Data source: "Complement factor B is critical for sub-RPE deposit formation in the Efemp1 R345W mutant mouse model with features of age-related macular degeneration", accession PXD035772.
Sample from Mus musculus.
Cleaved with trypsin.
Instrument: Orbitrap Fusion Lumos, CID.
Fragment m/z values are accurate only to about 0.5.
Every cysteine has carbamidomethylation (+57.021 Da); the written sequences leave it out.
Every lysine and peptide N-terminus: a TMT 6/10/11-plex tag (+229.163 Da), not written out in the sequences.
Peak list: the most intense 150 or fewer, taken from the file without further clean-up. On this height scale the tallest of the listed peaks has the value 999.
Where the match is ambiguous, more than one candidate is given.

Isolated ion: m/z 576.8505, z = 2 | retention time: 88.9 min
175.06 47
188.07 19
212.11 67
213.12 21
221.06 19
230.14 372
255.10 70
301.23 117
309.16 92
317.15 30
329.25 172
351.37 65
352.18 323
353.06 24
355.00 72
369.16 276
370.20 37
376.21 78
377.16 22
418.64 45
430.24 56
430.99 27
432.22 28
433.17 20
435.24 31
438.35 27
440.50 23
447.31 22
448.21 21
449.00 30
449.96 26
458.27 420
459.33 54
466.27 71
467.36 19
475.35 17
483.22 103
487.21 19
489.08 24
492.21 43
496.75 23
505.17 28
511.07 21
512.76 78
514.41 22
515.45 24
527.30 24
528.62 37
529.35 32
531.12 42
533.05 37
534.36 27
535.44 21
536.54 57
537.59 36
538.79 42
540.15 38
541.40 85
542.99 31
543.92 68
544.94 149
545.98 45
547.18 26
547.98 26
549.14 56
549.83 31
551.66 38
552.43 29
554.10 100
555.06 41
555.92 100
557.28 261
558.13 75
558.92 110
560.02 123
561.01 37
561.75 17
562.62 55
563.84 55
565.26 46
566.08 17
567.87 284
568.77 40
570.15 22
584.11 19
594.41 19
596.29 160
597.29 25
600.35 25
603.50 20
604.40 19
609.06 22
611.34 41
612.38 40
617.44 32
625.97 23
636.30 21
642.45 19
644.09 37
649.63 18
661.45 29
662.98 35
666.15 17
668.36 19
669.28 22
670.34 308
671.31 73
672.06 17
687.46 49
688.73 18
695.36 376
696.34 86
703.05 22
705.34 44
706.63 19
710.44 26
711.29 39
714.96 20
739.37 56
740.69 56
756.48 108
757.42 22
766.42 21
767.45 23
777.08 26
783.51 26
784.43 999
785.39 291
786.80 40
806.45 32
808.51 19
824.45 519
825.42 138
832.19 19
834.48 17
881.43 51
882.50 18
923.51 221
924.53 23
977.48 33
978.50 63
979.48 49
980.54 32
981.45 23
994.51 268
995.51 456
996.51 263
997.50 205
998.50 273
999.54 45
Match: VEVLNPPR
Match confidence: confident
Mods: only the fixed ones; Calculated monoisotopic mass: 1151.6865 Da; Precursor mass error: -0.1 ppm; Bond coverage: 7 of 7; From protein: Ubiquitin-like domain-containing CTD phosphatase 1 (Ublcp1, Q8BGR9); Protein's organism: Mus musculus; Measured neutral mass: 1151.686 Da
Explained peaks: y1 at 175.06, y3 at 369.16, y4 at 483.22, y5 at 596.29, y6 at 695.36, y7 at 824.45, b1 at 329.25, b2 at 458.27, b3 at 557.28, b4 at 670.34, b5 at 784.43, b6 at 881.43, b7 at 978.50, y2-NH3 at 255.10, y3-NH3 at 352.18, b5-H2O at 766.42, a1 at 301.23, a2 at 430.24, a3 at 529.35, prec-H2O++ at 567.87, y3-NH3 isotope at 353.06, y3 isotope at 370.20, b2 isotope at 459.33, b3 isotope at 558.13, y5 isotope at 597.29, b4 isotope at 671.31, y6 isotope at 696.34, b5 isotope at 785.39, y7 isotope at 825.42, b6 isotope at 882.50, b7 isotope at 979.48